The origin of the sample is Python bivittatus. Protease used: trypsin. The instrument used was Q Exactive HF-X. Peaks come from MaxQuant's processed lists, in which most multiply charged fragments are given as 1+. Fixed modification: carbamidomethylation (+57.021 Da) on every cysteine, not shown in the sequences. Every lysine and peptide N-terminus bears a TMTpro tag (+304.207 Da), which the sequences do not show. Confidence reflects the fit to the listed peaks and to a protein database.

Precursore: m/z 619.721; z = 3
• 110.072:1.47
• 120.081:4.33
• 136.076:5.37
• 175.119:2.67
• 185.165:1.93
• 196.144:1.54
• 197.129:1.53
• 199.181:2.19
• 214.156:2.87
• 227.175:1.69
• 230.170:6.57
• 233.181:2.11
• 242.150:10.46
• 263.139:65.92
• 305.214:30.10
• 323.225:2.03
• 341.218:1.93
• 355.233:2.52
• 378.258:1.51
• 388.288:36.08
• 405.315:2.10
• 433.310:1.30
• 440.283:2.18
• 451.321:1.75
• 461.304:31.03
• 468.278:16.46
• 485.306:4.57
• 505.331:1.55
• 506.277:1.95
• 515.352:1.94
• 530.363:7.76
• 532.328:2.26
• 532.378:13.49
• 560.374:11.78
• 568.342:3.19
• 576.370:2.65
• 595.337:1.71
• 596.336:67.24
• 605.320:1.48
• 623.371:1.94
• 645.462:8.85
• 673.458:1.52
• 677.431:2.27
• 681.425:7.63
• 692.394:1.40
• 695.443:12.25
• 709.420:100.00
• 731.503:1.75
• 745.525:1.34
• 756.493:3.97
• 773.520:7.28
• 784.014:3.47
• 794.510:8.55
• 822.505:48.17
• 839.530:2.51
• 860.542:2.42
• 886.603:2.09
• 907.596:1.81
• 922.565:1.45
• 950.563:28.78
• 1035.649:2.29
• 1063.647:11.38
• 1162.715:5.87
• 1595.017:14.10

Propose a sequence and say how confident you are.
{"YQLLQLVKPF": "very high, 99%"}

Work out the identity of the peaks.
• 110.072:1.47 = unknown
• 120.081:4.33 = imm(F)
• 136.076:5.37 = imm(Y)
• 175.119:2.67 = unknown
• 185.165:1.93 = unknown
• 196.144:1.54 = unknown
• 197.129:1.53 = unknown
• 199.181:2.19 = int(LL-CO)
• 214.156:2.87 = int(QL-CO)
• 227.175:1.69 = int(LL)
• 230.170:6.57 = unknown
• 233.181:2.11 = unknown
• 242.150:10.46 = int(QL)
• 263.139:65.92 = y2
• 305.214:30.10 = tag ion
• 323.225:2.03 = unknown
• 341.218:1.93 = int(QLV)
• 355.233:2.52 = int(QLL)
• 378.258:1.51 = unknown
• 388.288:36.08 = unknown
• 405.315:2.10 = unknown
• 433.310:1.30 = unknown
• 440.283:2.18 = a1
• 451.321:1.75 = unknown
• 461.304:31.03 = unknown
• 468.278:16.46 = b1
• 485.306:4.57 = unknown
• 505.331:1.55 = unknown
• 506.277:1.95 = unknown
• 515.352:1.94 = unknown
• 530.363:7.76 = int(KP)
• 532.328:2.26 = unknown
• 532.378:13.49 = int(VK)
• 560.374:11.78 = unknown
• 568.342:3.19 = a2
• 576.370:2.65 = unknown
• 595.337:1.71 = unknown
• 596.336:67.24 = b2
• 605.320:1.48 = unknown
• 623.371:1.94 = unknown
• 645.462:8.85 = int(LVK)
• 673.458:1.52 = unknown
• 677.431:2.27 = y3-H2O
• 681.425:7.63 = a3
• 692.394:1.40 = b3-NH3
• 695.443:12.25 = y3
• 709.420:100.00 = b3
• 731.503:1.75 = unknown
• 745.525:1.34 = unknown
• 756.493:3.97 = unknown
• 773.520:7.28 = int(QLVK)
• 784.014:3.47 = unknown
• 794.510:8.55 = y4
• 822.505:48.17 = b4
• 839.530:2.51 = unknown
• 860.542:2.42 = unknown
• 886.603:2.09 = unknown
• 907.596:1.81 = y5
• 922.565:1.45 = a5
• 950.563:28.78 = b5
• 1035.649:2.29 = y6
• 1063.647:11.38 = b6
• 1162.715:5.87 = b7
• 1595.017:14.10 = b8

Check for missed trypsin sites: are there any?
No missed cleavages.

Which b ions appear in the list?
b1, b2, b3, b4, b5, b6, b7 and b8.

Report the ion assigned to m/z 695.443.
m/z 695.443 is identified as y3, representing the last 3 residues (KPF), charge 1+.

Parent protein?
Matrin-3 (MATR3, A0A9F2QXG2), residues 404 to 413.